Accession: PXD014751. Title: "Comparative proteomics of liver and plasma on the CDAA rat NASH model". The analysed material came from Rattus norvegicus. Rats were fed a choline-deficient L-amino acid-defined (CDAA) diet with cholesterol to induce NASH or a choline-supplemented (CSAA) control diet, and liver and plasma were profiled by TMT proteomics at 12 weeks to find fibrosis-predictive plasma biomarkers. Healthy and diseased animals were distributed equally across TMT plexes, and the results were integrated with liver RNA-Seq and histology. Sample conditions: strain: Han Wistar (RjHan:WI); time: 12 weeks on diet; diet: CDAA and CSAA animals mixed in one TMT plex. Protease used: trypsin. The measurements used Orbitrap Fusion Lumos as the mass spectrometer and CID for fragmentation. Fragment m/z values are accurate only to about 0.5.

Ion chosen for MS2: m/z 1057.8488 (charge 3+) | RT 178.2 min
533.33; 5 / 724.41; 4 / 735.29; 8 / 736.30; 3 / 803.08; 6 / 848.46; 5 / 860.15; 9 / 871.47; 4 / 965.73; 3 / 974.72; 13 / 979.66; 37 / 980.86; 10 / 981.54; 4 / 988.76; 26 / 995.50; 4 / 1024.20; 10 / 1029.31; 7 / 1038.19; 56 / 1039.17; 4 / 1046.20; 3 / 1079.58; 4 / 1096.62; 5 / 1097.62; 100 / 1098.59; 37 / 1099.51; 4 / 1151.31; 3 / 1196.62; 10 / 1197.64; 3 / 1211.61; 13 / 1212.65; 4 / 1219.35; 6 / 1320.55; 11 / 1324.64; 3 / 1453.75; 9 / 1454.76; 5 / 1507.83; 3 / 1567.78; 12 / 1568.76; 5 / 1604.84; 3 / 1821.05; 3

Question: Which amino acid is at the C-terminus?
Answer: That is lysine (K).

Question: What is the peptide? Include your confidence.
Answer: [+229.1629]-TSDSDIFTDIENPSSHVPEFSSSSK[+229.1629] - almost certain

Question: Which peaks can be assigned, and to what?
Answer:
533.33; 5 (b3) / 724.41; 4 (y5) / 735.29; 8 (b5) / 736.30; 3 (b5 isotope) / 803.08; 6 (y13^2) / 848.46; 5 (b6) / 860.15; 9 (y14^2) / 871.47; 4 (y6) / 965.73; 3 (none) / 974.72; 13 (none) / 979.66; 37 (b16-18^2) / 980.86; 10 (none) / 981.54; 4 (none) / 988.76; 26 (b16^2) / 995.50; 4 (b7) / 1024.20; 10 (none) / 1029.31; 7 (none) / 1038.19; 56 (b17^2) / 1039.17; 4 (none) / 1046.20; 3 (none) / 1079.58; 4 (none) / 1096.62; 5 (b8) / 1097.62; 100 (y8) / 1098.59; 37 (y8 isotope) / 1099.51; 4 (none) / 1151.31; 3 (b19^2) / 1196.62; 10 (y9) / 1197.64; 3 (y9 isotope) / 1211.61; 13 (b9) / 1212.65; 4 (b9 isotope) / 1219.35; 6 (y20^2) / 1320.55; 11 (y22^2) / 1324.64; 3 (b10) / 1453.75; 9 (b11) / 1454.76; 5 (b11 isotope) / 1507.83; 3 (y12) / 1567.78; 12 (b12) / 1568.76; 5 (b12 isotope) / 1604.84; 3 (y13) / 1821.05; 3 (none)

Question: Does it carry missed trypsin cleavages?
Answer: Missed cleavages: none.

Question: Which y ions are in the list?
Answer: y5, y6, y8, y9, y12, y13, y14, y20 and y22.

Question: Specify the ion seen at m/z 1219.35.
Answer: m/z 1219.35 = y20^2; the last 20 residues (IFTDIENPSSHVPEFSSSSK), charge 2+.